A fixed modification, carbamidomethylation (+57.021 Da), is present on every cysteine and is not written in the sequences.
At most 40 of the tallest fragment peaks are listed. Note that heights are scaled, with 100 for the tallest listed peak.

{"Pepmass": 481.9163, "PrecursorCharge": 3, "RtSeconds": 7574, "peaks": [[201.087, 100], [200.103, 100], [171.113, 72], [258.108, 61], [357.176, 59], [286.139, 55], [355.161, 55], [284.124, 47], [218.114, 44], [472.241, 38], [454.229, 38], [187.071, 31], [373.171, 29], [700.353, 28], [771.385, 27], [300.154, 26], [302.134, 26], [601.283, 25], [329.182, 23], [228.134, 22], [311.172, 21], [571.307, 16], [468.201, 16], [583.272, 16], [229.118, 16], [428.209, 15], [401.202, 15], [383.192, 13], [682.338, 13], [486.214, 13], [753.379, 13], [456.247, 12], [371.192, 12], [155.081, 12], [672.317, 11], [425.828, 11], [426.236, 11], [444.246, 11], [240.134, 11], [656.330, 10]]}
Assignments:
171.11	b2
187.07	int. AD
200.10	y2-H2O
201.09	y2-NH3
218.11	y2
228.13	int. VQ
229.12	int. VE
258.11	int. ADA
284.12	int. VDS-H2O
286.14	b3
300.15	y3-NH3
302.13	int. VDS
355.16	b4-H2O
357.18	int. AVAD
371.19	y4-NH3
373.17	b4
401.20	int. VDSV
444.25	a5
454.23	b5-H2O
472.24	b5
486.21	y5-NH3
571.31	b6
656.33	y7-NH3
682.34	b7-H2O
700.35	b7
753.38	b8-H2O
771.39	b8
Best match: AVDSVVEAVADAVQA, probability 0.99
Modifications: none
Molecular formula: C61H102N16O24
Monoisotopic mass: 1442.7253 Da
Precursor mass error: +1.2 ppm
Matched intensity: 83%
Backbone bonds with an ion: 8 of 14
From protein: Phosphoglucosamine mutase (glmM, Q5LTP9)
Position in protein: 434-448
Species: Ruegeria pomeroyi
Precursor neutral mass: 1442.727 Da
Residues whose order the peaks leave open: A1-V2, V9-V13, Q14-A15

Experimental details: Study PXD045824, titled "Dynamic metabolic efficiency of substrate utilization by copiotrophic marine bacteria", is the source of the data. Species in the dataset: Alteromonas macleodii and Ruegeria pomeroyi DSS-3. Recorded for this sample: strain: DSS-3; material: cells; medium: acetate. Peptides were produced with trypsin as the protease. Mass spectrometer: Orbitrap Fusion.